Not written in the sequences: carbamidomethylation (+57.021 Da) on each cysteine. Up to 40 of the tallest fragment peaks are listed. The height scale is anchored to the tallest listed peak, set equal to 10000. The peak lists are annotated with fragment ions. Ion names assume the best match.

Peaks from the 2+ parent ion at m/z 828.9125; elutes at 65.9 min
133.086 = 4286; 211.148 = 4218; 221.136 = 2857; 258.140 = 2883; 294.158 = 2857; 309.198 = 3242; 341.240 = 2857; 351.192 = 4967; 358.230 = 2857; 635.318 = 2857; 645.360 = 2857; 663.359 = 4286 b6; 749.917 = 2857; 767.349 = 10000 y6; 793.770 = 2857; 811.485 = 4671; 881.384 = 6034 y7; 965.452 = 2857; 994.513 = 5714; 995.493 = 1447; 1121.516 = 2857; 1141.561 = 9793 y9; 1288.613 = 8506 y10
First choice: SAPLFFLNPTSCFR
Match confidence: 90%
Elemental formula: C77H113N19O20S; Error: -1.5 ppm; From protein: ATP-binding cassette sub-family A member 6 (Abca6, Q8K441); Precursor neutral mass: 1655.810 Da; Stretches of unproven order: S1-L4, P9-R14

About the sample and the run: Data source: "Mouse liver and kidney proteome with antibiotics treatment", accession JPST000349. The sample derives from Mus musculus. Conditions of this sample: material: liver. Digestion: trypsin. These spectra were measured on TripleTOF 5600.